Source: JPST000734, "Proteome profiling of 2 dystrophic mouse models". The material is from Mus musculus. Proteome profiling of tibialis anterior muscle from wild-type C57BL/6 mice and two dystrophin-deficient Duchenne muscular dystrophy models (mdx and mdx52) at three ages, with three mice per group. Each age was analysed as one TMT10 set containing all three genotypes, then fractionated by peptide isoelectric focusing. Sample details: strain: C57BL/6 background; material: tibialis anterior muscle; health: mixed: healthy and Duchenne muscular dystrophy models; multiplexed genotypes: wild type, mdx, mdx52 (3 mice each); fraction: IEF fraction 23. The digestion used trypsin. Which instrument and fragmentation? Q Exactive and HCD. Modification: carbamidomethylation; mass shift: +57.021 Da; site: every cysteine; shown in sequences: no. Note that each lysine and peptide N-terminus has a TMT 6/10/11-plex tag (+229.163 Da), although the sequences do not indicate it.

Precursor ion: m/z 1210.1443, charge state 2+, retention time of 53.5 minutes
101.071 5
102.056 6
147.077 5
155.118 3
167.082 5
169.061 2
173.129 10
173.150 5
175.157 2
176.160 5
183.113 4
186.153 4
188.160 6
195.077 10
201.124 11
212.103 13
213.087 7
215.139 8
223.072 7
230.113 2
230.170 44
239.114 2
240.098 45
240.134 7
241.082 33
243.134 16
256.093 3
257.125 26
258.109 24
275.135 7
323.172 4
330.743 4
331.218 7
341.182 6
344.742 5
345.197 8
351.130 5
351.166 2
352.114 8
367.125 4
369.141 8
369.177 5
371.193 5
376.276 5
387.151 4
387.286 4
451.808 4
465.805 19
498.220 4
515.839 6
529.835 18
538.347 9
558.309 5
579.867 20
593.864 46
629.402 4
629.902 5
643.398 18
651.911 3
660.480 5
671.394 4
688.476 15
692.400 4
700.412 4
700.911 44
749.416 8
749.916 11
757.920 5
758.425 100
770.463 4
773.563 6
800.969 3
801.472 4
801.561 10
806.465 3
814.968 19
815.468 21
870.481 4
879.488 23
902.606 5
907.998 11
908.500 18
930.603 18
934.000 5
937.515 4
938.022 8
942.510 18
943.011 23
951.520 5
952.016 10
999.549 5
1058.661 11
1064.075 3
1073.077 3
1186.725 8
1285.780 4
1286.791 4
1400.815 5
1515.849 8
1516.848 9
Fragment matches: 758.43 -> b9^2+; 700.91 -> b8^2+; 230.17 -> cleaved tag; 258.11 -> y2-H2O; 943.01 -> b13-H2O^2+ iso1; 879.49 -> b11^2+; 815.47 -> b10^2+ iso1; 814.97 -> b10^2+; 942.51 -> b13-H2O^2+; 908.50 -> b12^2+ iso1; 930.60 -> b4; 688.48 -> b2; 749.92 -> b9-NH3^2+; 1058.66 -> b5; 908.00 -> b12^2+; 801.56 -> b3; 952.02 -> b13^2+ iso1; 1516.85 -> b9 iso1; 1515.85 -> b9; 1186.73 -> b6; 749.42 -> b9-H2O^2+; 331.22 -> b1; 102.06 -> E immonium; 773.56 -> a3; 951.52 -> b13^2+; 999.55 -> b14-NH3^2+; 902.61 -> a4; 371.19 -> internal-LEQ; 660.48 -> a2; 101.07 -> Q immonium; 1400.82 -> b8; 870.48 -> b11-H2O^2+; 692.40 -> b8-NH3^2+; 1286.79 -> b7 iso1; 387.15 -> y3-H2O; 1285.78 -> b7; 1064.08 -> b15-NH3^2+
Putative IDs:
* TKLEQQVDDLEGSLEQE | high
Modified residues: only the fixed ones
Chemical formula: C97[13C]8H173N23[15N]2O39
Calculated mass: 2418.2532 Da
Precursor mass error: +8.6 ppm
Matched intensity: 51%
Bond coverage: 13 of 16
Residues whose order the peaks leave open: L14-E17